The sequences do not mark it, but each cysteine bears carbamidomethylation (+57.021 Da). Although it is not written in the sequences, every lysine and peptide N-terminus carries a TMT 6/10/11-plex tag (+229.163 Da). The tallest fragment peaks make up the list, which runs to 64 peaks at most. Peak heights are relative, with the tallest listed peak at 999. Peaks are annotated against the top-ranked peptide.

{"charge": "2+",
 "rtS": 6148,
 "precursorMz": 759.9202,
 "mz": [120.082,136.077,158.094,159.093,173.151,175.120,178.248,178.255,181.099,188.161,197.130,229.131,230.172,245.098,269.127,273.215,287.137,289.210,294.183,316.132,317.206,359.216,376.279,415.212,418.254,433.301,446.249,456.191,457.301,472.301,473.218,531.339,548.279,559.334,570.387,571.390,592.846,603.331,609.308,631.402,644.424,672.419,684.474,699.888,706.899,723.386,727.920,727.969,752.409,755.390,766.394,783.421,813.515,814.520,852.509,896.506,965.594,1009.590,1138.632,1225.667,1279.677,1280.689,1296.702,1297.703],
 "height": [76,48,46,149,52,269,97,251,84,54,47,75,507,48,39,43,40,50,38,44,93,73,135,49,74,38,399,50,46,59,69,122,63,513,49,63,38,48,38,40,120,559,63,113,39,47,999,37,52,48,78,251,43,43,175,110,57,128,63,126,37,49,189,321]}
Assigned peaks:
y1	175.120
y4	603.331
b1	317.206
b2	446.249
b3	559.334
b4	672.419
y1-NH3	158.094
y2-NH3	287.137
y3-NH3	473.218
y6-CH4SO	783.421
y6-H2O(2+)	415.212
y7-CH4SO	896.506
y8-CH4SO	1009.590
y9-CH4SO	1138.632
b6-CH4SO	852.509
b7-CH4SO	965.594
a1	289.210
a2	418.254
a3	531.339
a4	644.424
precursor-CH4SO(2+)	727.920
imm W	159.093
cleaved tag	230.172
Top hit: SELIPM[+15.9949]IWER - 99%
Mods: oxidation on M6
Calculated mass: 1517.8115 Da
Precursor error: +9.4 ppm
Bonds covered: 6 of 9
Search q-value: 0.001
Protein match: Cell division protein (Dhaf_2994, B8FYU4)
Position in protein: 93-102
Protein's organism: Desulfitobacterium hafniense
Neutral mass: 1517.826 Da
Order not fixed by the main ion series: P5-M6, I7-E9

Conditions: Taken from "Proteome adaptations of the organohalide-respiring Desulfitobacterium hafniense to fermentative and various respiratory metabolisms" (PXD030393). The analysed material came from Desulfitobacterium hafniense DCB-2. Sample details: strain: DCB-2; material: cells; extract: OFF-Gel peptide fraction; fraction: 02. The digest was prepared with trypsin. The spectra come from Orbitrap Fusion Lumos, and fragmentation was by HCD.